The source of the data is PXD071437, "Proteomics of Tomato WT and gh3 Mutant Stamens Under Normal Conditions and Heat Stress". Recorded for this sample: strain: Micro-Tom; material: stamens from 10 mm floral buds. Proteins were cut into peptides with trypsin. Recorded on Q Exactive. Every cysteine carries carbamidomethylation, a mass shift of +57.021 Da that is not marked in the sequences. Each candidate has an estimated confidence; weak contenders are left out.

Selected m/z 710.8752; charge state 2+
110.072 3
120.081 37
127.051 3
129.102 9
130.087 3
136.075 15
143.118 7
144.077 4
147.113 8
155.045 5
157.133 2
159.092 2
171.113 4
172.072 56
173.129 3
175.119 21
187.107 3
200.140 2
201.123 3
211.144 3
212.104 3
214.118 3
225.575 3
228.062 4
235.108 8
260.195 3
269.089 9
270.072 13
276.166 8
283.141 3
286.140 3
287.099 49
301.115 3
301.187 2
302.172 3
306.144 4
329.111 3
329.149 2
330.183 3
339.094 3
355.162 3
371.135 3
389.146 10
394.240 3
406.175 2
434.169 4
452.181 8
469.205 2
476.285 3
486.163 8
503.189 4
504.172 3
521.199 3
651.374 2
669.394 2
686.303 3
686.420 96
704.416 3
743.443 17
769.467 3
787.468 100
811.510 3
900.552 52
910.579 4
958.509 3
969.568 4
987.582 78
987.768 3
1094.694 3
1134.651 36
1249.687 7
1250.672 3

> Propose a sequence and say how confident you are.
1. NGDFSITPISLTR [99%]

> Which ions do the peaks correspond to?
imm. F: 120.08
a2: 144.08
b2-NH3: 155.05
b2: 172.07
internal-SI-CO: 173.13
y1: 175.12
internal-SI: 201.12
internal-PI: 211.14
internal-FS: 235.11
b3-H2O: 269.09
b3-NH3: 270.07
y2: 276.17
b3: 287.10
internal-SIT: 302.17
y7++: 394.24
a4: 406.18
b4: 434.17
y4: 476.29
b5-H2O: 503.19
b5-NH3: 504.17
b5: 521.20
y6-NH3: 669.39
y6: 686.42
y7: 787.47
y8: 900.55
y9-H2O: 969.57
y9: 987.58
y10: 1134.65
y11: 1249.69

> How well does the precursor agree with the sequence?
m/z (calc) = 710.8752; error = 0.0 ppm.

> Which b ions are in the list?
b2, b3, b4 and b5.

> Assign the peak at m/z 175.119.
Peak m/z 175.119 -> y1: the last residue (R), charge 1+.

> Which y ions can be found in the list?
y1, y2, y4, y6, y7, y8, y9, y10 and y11.